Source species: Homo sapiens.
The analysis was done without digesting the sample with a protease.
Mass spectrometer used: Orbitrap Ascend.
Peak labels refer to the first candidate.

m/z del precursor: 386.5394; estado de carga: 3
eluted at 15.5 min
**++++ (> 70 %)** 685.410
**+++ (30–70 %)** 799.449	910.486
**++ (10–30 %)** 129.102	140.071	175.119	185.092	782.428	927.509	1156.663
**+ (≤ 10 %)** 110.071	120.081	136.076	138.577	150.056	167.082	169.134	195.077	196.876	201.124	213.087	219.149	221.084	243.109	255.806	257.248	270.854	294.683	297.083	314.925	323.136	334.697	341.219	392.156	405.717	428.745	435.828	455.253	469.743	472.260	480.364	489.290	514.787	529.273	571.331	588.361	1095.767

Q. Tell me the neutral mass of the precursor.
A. Mass (neutral) 1156.596 Da, computed as (m/z − 1.00728) × 3.

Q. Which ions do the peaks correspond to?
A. y1 +R = 175.119; y4 +SAR = 489.290; y5 +V = 588.361; y5²⁺ = 294.683; y6 +P = 685.410; y7 +N = 799.449; y8 +Q = 927.509; y9²⁺ +T = 514.787; y4-NH3 = 472.260; y5-NH3 = 571.331; y6-NH3²⁺ = 334.697; y7-NH3 = 782.428; y8-NH3 = 910.486; y8-H2O²⁺ = 455.253; b2-H2O = 213.087; QN internal = 243.109

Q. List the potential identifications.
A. ETQNPVSARR [almost certain]